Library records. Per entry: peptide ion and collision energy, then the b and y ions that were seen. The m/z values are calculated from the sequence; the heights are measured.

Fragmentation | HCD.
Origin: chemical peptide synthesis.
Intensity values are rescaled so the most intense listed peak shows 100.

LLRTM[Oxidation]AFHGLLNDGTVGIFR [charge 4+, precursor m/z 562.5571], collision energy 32
(175.119) 7 (y1)
(218.139) 1 (y3++)
(227.175) 2 (b2)
(296.184) 4 (y5++)
(316.183) 1 (b5++)
(322.187) 9 (y2)
(351.702) 1 (b6++)
(375.219) 1 (y7++)
(383.277) 1 (b3)
(386.215) 1 (b10+++)
(435.271) 9 (y3)
(461.924) 1 (b12+++)
(492.293) 100 (y4)
(493.766) 5 (b8++)
(500.266) 2 (b13+++)
(522.276) 17 (b9++)
(552.956) 1 (b15+++)
(578.818) 18 (b10++)
(591.361) 27 (y5)
(631.349) 1 (y12++)
(631.360) 1 (b5)
(635.360) 14 (b11++)
(692.382) 18 (b12++)
(702.397) 3 (b6)
(749.430) 2 (y7)
(749.895) 10 (b13++)
(778.406) 14 (b14++)
(828.930) 5 (b15++)
(849.465) 5 (b7)
(986.524) 3 (b8)
(1043.546) 1 (b9)
(1156.630) 1 (b10)

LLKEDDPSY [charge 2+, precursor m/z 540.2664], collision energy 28
(182.081) 100 (y1)
(227.175) 23 (b2)
(269.113) 29 (y2)
(355.270) 5 (b3)
(357.687) 6 (b6++)
(366.166) 41 (y3)
(406.213) 24 (b7++)
(449.729) 15 (b8++)
(481.193) 6 (y4)
(484.313) 11 (b4)
(596.220) 1 (y5)
(599.340) 16 (b5)
(714.367) 92 (b6)
(725.262) 2 (y6)
(811.420) 9 (b7)
(853.357) 87 (y7)
(898.452) 76 (b8)
(966.441) 26 (y8)

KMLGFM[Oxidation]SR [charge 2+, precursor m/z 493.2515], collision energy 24
(175.119) 3 (y1)
(260.143) 13 (b2)
(262.151) 1 (y2)
(363.684) 5 (y6++)
(373.227) 11 (b3)
(409.186) 3 (y3)
(429.204) 2 (y7++)
(430.248) 1 (b4)
(556.255) 7 (y4)
(577.317) 2 (b5)
(613.276) 47 (y5)
(726.360) 100 (y6)
(811.384) 1 (b7)
(857.401) 77 (y7)

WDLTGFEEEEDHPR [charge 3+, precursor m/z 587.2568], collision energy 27
(175.119) 6 (y1)
(205.119) 6 (y3++)
(262.632) 2 (y4++)
(272.172) 40 (y2)
(302.114) 53 (b2)
(327.154) 3 (y5++)
(391.675) 5 (y6++)
(409.231) 20 (y3)
(415.198) 8 (b3)
(456.196) 8 (y7++)
(516.245) 5 (b4)
(520.718) 15 (y8++)
(524.258) 15 (y4)
(594.252) 20 (y9++)
(622.763) 78 (y10++)
(653.300) 20 (y5)
(673.286) 100 (y11++)
(729.828) 80 (y12++)
(782.343) 20 (y6)
(787.342) 64 (y13++)
(911.385) 21 (y7)
(1040.428) 16 (y8)
(1187.496) 7 (y9)
(1244.518) 8 (y10)
(1345.566) 3 (y11)

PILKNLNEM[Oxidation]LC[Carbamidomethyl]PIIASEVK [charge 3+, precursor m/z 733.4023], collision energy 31
(147.113) 8 (y1)
(211.144) 32 (b2)
(246.181) 11 (y2)
(324.228) 16 (b3)
(375.224) 3 (y3)
(428.761) 13 (y8++)
(452.323) 3 (b4)
(461.771) 9 (b8++)
(462.256) 13 (y4)
(508.776) 8 (y9++)
(533.293) 19 (y5)
(535.289) 27 (b9++)
(566.366) 3 (b5)
(591.831) 8 (b10++)
(646.377) 26 (y6)
(671.846) 4 (b11++)
(679.450) 6 (b6)
(759.461) 8 (y7)
(776.915) 1 (b13++)
(793.493) 5 (b7)
(833.457) 1 (b14++)
(856.514) 100 (y8)
(922.536) 6 (b8)
(937.989) 1 (y16++)
(994.531) 6 (y17++)
(1016.544) 25 (y9)
(1051.073) 1 (y18++)
(1069.571) 5 (b9)
(1129.629) 9 (y10)
(1182.655) 7 (b10)
(1276.664) 2 (y11)
(1342.686) 4 (b11)

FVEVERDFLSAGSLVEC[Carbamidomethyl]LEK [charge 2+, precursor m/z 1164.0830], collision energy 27
(147.113) 25 (y1)
(276.155) 40 (y2)
(389.239) 49 (y3)
(549.270) 100 (y4)
(678.313) 75 (y5)
(777.381) 29 (y6)
(862.438) 25 (y15++)
(875.426) 35 (b7)
(890.465) 35 (y7)
(976.493) 33 (y17++)
(1022.494) 30 (b8)
(1034.519) 49 (y9)
(1041.015) 27 (y18++)
(1091.030) 25 (b19++)
(1135.578) 87 (b9)
(1192.588) 38 (y11)
(1222.610) 24 (b10)
(1305.672) 30 (y12)
(1452.740) 31 (y13)
(1550.785) 29 (b14)
(1649.853) 51 (b15)
(1778.896) 52 (b16)

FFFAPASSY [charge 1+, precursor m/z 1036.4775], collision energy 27
(182.081) 3 (y1)
(269.113) 2 (y2)
(295.144) 27 (b2)
(356.145) 9 (y3)
(427.182) 2 (y4)
(442.213) 29 (b3)
(513.250) 9 (b4)
(524.235) 100 (y5)
(595.272) 14 (y6)
(610.302) 3 (b5)
(681.340) 3 (b6)
(742.341) 1 (y7)
(768.372) 2 (b7)
(855.404) 1 (b8)
(889.409) 1 (y8)